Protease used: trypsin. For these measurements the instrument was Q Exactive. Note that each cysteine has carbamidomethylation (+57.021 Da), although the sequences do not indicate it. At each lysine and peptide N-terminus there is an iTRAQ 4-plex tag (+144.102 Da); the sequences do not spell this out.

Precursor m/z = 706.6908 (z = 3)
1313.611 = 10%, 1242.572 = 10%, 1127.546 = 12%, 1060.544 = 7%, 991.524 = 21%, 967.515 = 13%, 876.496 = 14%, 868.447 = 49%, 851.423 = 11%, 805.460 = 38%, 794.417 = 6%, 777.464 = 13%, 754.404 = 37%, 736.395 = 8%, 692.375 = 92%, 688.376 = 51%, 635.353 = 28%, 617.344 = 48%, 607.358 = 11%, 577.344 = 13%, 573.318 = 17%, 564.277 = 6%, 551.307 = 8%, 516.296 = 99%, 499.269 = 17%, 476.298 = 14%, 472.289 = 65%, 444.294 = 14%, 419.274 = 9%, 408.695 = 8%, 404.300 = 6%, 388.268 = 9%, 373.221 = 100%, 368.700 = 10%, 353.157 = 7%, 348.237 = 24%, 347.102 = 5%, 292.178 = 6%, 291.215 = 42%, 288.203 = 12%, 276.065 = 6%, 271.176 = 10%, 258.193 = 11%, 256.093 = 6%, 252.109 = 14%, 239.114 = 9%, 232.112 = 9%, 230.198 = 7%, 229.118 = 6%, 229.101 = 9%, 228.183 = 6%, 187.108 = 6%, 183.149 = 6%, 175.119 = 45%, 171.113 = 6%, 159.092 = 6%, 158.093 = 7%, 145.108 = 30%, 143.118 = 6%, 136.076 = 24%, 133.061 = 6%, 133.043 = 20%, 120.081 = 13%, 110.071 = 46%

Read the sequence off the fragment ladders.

Converting the precursor at m/z 706.6908 (3+) to neutral mass gives 2117.051 Da.

y ions read from the C-terminal end; the starting point is water plus a proton (19.018):
y1 175.119: +156.101 = R
y2 288.203: +113.084 = L/I
y4 516.296: +228.093 = possibly D + L/I, or E + V, or M + P, or N + N
y5 617.344: +101.048 = T
y6 754.404: +137.060 = H
y7 868.447: +114.043 = N
y8 967.515: +99.068 = V
y9 1127.546: +160.031 = C(+57.02)
y10 1242.572: +115.026 = D
y11 1313.611: +71.039 = A
Going from the last y ion to the whole peptide (MH+): 804.45 = unidentified residues

b ions in order from the N-terminus, measured from a proton (1.007):
b1 258.193: +257.186 = L/I with the terminal +144.10
b2 373.221: +115.028 = D
b3 472.289: +99.068 = V
b4 635.353: +163.064 = Y
b5 692.375: +57.022 = G
b6 805.460: +113.085 = L/I
b7 876.496: +71.036 = A
b8 991.524: +115.028 = D

So far the sequence reads LDVYGLADCVNHT[228.093 Da]LR, with masses in place of the unread parts. L = Leu or Ile.

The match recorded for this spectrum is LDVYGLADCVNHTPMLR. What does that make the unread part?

Gap 228.093 -> PM (228.093)
Peptide mass: 2117.052 Da (calculated).

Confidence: 0.99
Explained peaks: 373.221 = b2 | 516.296 = y4 | 692.375 = b5 | 472.289 = b3 | 868.447 = y7 | 617.344 = y5 | 110.071 = imm H | 175.119 = y1 | 805.460 = b6 | 754.404 = y6 | 145.108 = cleaved tag | 635.353 = b4 | 136.076 = imm Y | 991.524 = b8 | 133.043 = imm C(cam) | 499.269 = y4-NH3 | 444.294 = a3 | 252.109 = NH internal | 876.496 = b7 | 967.515 = y8 | 777.464 = a6 | 288.203 = y2 | 1127.546 = y9 | 851.423 = y7-NH3 | 607.358 = a4 | 258.193 = b1 | 368.700 = y6-H2O^2+ | 1313.611 = y11 | 1242.572 = y10 | 271.176 = y2-NH3 | 229.101 = PM internal | 239.114 = HT internal | 736.395 = y6-H2O | 230.198 = a1 | 353.157 = NHT internal | 158.093 = y1-NH3 | 171.113 = GL internal | 276.065 = DC internal | 143.118 = GL-CO internal | 564.277 = y9^2+ | 347.102 = ADC internal